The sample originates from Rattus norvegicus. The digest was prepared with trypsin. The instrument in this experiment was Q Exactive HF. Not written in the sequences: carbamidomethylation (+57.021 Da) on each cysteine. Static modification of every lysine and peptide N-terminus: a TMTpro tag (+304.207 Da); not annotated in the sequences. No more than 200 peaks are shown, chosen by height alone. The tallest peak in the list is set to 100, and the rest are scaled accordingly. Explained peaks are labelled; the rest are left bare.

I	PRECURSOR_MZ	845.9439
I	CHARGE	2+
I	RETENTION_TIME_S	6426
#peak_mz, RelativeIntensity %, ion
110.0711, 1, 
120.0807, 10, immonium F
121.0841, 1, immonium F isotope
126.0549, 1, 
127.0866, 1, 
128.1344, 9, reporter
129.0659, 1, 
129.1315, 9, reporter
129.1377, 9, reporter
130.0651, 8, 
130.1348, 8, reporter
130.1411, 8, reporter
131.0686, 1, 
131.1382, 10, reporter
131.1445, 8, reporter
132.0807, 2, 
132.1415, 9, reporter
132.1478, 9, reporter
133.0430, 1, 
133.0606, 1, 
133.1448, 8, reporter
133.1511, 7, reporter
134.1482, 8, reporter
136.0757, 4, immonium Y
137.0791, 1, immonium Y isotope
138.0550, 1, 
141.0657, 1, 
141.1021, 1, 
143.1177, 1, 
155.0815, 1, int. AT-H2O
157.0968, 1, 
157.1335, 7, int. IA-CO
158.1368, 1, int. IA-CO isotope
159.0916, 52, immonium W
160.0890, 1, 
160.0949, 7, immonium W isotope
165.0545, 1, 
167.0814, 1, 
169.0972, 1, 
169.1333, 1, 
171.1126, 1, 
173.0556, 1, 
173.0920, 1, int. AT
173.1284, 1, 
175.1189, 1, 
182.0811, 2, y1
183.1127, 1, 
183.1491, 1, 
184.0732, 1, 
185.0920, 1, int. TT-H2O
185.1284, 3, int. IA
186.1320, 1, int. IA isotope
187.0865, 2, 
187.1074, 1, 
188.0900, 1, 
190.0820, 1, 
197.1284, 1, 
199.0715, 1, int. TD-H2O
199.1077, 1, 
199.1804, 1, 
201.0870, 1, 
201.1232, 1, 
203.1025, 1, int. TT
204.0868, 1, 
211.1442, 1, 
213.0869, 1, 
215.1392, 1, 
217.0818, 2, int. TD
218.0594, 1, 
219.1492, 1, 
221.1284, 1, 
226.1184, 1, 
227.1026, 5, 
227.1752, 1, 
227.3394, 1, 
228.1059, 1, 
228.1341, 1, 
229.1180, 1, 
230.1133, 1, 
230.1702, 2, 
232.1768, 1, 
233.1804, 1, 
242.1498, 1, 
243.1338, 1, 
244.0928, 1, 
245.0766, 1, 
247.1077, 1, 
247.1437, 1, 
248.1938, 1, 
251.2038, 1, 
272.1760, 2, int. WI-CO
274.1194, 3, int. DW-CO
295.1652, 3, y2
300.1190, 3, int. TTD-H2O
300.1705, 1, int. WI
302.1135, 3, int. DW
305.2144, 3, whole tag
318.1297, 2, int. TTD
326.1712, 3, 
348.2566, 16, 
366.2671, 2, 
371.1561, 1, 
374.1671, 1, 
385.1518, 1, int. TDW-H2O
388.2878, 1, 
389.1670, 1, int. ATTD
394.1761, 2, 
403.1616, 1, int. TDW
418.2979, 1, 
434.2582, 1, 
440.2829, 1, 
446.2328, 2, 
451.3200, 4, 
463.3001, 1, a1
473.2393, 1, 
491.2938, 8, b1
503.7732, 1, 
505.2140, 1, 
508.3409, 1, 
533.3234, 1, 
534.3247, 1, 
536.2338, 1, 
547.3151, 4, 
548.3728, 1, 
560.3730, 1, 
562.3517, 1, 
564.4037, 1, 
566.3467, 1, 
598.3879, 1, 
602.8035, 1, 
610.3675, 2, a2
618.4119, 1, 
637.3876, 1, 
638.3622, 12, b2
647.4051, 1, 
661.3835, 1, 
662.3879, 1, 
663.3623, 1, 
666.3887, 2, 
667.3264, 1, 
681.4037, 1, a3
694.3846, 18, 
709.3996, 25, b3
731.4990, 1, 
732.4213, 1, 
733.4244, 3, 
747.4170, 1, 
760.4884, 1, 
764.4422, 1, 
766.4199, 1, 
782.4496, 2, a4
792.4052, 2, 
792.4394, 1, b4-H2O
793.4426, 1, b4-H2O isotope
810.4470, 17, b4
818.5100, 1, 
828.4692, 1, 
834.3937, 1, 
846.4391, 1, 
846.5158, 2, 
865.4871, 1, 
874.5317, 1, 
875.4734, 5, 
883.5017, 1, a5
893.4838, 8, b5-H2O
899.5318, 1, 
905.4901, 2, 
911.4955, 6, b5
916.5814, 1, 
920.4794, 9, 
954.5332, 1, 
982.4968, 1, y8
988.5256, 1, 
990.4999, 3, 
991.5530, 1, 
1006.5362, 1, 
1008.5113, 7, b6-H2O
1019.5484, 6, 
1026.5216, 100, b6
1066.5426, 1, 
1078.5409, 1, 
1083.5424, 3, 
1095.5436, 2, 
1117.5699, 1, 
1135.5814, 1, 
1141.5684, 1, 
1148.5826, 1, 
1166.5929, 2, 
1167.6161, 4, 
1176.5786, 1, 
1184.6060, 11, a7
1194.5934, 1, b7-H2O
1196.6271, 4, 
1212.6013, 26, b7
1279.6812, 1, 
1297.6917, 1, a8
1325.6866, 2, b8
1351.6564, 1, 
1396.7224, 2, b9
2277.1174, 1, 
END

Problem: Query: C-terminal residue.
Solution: Tyrosine [Y].

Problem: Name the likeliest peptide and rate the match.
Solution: WFATTDWIAIY
Est. probability: 99%

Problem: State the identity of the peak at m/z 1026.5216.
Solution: m/z 1026.5216: b6, the first 6 residues (WFATTD), charge 1+.

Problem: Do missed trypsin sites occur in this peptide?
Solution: No site was missed.

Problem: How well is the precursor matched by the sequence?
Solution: The calculated value is m/z 845.9436, and the resulting error is +0.3 ppm.